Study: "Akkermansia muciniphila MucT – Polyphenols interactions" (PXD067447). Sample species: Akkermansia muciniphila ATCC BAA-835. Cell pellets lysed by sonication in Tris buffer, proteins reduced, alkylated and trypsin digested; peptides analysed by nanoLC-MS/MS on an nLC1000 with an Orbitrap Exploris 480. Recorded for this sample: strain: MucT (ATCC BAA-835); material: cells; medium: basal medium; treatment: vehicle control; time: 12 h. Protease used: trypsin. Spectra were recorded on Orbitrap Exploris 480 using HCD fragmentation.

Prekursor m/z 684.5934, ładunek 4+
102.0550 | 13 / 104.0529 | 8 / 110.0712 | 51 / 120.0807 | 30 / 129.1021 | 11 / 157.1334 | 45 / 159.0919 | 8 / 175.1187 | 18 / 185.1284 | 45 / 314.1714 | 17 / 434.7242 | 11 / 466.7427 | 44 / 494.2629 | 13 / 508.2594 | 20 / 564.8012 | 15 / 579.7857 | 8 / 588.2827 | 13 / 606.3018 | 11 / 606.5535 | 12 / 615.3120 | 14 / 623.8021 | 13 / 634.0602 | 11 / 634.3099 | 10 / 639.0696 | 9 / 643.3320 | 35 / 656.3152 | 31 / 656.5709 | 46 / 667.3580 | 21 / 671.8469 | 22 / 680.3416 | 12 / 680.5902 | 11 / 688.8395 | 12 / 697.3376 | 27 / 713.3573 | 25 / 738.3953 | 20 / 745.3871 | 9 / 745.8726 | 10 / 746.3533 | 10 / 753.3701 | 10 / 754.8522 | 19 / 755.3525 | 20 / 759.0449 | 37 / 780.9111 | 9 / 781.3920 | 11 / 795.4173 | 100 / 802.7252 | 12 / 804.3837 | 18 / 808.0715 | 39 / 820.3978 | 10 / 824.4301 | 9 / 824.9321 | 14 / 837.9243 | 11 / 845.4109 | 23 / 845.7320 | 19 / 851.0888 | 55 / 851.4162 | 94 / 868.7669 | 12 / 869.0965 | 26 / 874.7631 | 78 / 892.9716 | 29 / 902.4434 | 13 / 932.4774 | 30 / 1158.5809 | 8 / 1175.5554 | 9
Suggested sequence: IAEFHNRFLVDFANEHGATFMLR
Confidence: 0.99
Also possible: none found
Mods: none | Theoretical neutral mass: 2734.3438 Da | Mass error: +0.2 ppm | Cleavages seen: 18 of 22 | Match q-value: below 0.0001 | Protein match: Phosphopantetheine adenylyltransferase (coaD, B2UMK0) | Protein's organism: Akkermansia muciniphila | Observed mass: 2734.344 Da | Order not fixed by the main ion series: N6-R7, T19-L22
Annotated peaks:
175.1187 y1
667.3580 y5
738.3953 y6
795.4173 y7
932.4774 y8
466.7427 y8^2
1175.5554 y10
588.2827 y10^2
623.8021 y11^2
697.3376 y12^2
754.8522 y13^2
804.3837 y14^2
713.3573 y18^3
759.0449 y19^3
808.0715 y20^3
606.3018 y20^4
851.0888 y21^3
874.7631 y22^3
185.1284 b2
314.1714 b3
434.7242 b7^2
508.2594 b8^2
564.8012 b9^2
671.8469 b11^2
745.3871 b12^2
837.9243 b14^2
902.4434 b15^2
851.4162 b7-17
157.1334 a2
680.3416 p-17^4
102.0550 immonium E
104.0529 immonium M
110.0712 immonium H
120.0807 immonium F
606.5535 y20^4+i
680.5902 p-17^4+i
755.3525 y13^2+i